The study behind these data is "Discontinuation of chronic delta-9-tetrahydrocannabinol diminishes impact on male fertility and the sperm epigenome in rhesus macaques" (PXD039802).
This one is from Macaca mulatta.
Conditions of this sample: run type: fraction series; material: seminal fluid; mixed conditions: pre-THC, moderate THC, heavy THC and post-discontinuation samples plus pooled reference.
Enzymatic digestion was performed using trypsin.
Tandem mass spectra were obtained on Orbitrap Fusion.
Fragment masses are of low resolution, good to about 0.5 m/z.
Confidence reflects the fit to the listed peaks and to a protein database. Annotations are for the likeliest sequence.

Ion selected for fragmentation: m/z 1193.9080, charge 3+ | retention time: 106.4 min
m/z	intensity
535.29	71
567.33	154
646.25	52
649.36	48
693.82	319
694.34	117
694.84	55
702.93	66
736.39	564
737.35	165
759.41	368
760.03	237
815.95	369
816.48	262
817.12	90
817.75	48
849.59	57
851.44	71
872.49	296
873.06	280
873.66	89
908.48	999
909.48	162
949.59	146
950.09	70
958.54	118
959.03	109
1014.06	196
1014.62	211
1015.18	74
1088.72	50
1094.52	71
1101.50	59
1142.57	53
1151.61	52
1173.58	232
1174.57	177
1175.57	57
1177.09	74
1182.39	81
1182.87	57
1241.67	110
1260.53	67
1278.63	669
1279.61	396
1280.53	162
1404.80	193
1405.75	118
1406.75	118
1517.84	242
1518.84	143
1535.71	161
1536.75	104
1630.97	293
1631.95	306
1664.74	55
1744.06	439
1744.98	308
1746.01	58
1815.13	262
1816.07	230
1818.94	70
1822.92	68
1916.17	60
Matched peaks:
y4	535.29
y5	649.36
y6	736.39
y7	851.44
y8	908.48
y10	1094.52
y12	1278.63
y13	1406.75
y14	1535.71
y15	1664.74
y20^2+	1088.72
b2	567.33
b5	849.59
b8	1241.67
b9	1404.80
b9^2+	702.93
b10	1517.84
b11	1630.97
b11^2+	815.95
b12	1744.06
b13	1815.13
b14	1916.17
b14^2+	958.54
b17^2+	1151.61
y11-H2O	1173.58
y12-H2O	1260.53
b15-H2O^2+	1014.06
y14-H2O^2+ or b10^2+	759.41
a6 or b14-H2O^2+	949.59
y6 13C	737.35
y8 13C	909.48
y12 13C	1279.61
b9 13C	1405.75
b10 13C	1518.84
y14 13C	1536.75
b11 13C	1631.95
b12 13C	1744.98
b13 13C	1816.07
Interpretation: (tmtpro)-VYPGQQYTYLLLATEEQSPGEGDSNC(cam)VTR - 99%
Molecular formula: C149[13C]7H240N38[15N]2O54S
Explained intensity: 72%
Cleavages seen: 18 of 28
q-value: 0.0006
Stretches of unproven order: V1-Y2, P3-Q5, Q6-T8, S18-P19, G20-E21, C26-R29